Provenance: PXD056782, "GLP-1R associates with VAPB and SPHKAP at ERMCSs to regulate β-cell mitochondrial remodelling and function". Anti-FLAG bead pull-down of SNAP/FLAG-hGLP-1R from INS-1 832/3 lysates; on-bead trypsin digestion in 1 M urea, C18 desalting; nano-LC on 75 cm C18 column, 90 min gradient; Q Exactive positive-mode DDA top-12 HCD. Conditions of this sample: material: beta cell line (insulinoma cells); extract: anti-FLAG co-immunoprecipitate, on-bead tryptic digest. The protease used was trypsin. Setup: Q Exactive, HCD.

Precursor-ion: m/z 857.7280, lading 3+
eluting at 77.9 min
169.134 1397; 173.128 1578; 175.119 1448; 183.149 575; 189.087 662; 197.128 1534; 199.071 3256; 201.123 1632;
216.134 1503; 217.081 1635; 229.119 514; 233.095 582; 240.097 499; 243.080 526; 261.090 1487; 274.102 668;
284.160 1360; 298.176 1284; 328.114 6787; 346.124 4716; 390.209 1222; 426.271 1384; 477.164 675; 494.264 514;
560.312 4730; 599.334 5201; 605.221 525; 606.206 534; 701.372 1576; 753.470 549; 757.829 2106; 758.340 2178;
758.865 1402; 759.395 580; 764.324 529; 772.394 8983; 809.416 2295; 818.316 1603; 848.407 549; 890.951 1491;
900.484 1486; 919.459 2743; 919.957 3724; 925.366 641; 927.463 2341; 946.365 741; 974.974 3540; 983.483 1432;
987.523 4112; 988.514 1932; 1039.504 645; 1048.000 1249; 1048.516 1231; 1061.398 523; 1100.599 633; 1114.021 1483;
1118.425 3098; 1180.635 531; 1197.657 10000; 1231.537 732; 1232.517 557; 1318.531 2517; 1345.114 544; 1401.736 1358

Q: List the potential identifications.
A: DTEMEQGYTDGFPISKPDGISQR [99%]

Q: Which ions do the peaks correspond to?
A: internal IS-CO 173.128, y1 175.119, a2 189.087, b2-H2O 199.071, internal IS 201.123, internal SK 216.134, b2 217.081, internal EM-CO 233.095, internal EM-H2O 243.080, internal EM 261.090, internal TDG 274.102, internal PIS 298.176, b3-H2O 328.114, b3 346.124, y3 390.209, internal PISK 426.271, b4 477.164, y9^2+ 494.264, y5 560.312, y11^2+ 599.334, b5 606.206, y13^2+ 701.372, y7 772.394, y15^2+ 809.416, y16^2+ 890.951, y8 900.484, y17^2+ 919.459, y17^2+ isotope 919.957, y18-NH3^2+ 974.974, y18^2+ 983.483, y9 987.523, y19-NH3^2+ 1039.504, y19^2+ 1048.000, y10 1100.599, y11-NH3 1180.635, y11 1197.657, y13 1401.736

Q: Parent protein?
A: Zinc finger protein 655 (Zfp655, A0A0G2K1X7), residues 36 to 58.